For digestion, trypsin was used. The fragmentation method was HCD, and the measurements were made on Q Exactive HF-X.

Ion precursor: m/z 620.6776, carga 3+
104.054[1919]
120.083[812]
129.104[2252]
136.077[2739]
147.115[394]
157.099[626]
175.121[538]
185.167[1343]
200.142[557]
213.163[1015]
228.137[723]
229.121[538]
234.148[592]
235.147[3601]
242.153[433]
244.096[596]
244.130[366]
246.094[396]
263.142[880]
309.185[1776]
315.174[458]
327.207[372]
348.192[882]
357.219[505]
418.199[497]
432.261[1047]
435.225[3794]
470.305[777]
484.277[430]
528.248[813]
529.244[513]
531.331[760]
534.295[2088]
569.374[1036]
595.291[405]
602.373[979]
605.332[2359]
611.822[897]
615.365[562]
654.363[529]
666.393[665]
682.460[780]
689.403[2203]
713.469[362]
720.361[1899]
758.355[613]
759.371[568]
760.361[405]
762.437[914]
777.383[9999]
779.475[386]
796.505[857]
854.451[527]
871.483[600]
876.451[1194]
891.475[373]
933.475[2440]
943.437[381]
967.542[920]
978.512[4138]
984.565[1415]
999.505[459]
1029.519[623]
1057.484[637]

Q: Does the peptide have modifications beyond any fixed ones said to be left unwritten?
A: No.

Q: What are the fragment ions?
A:
m/z 147.115: y1 +K
m/z 234.148: y2 +S
m/z 348.192: y3 +N
m/z 435.225: y4 +S
m/z 534.295: y5 +V
m/z 605.332: y6 +A
m/z 720.361: y7 +D
m/z 777.383: y8 +G
m/z 876.451: y9 +V
m/z 933.475: y10 +G
m/z 229.121: b2 +ID
m/z 357.219: b3 +K
m/z 470.305: b4 +I
m/z 569.374: b5 +V
m/z 682.460: b6 +L
m/z 796.505: b7 +N
m/z 984.565: b9 +MG
m/z 129.104: y1-H2O
m/z 418.199: y4-NH3
m/z 759.371: y8-H2O
m/z 760.361: y8-NH3
m/z 779.475: b7-NH3
m/z 967.542: b9-NH3
m/z 484.277: b9-NH3²⁺
m/z 157.099: internal GV
m/z 185.167: internal IV-CO
m/z 200.142: internal LN-CO
m/z 213.163: internal IV
m/z 228.137: internal LN
m/z 244.096: internal GDA
m/z 244.130: internal DK
m/z 246.094: internal NM
m/z 327.207: internal VLN
m/z 104.054: immonium M

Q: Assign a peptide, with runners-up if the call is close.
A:
  IDKIVLNMGVGDAVSNSK (confident, 99%)

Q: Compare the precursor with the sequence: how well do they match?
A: The calculated value is m/z 620.6680, and the resulting error is +15.4 ppm.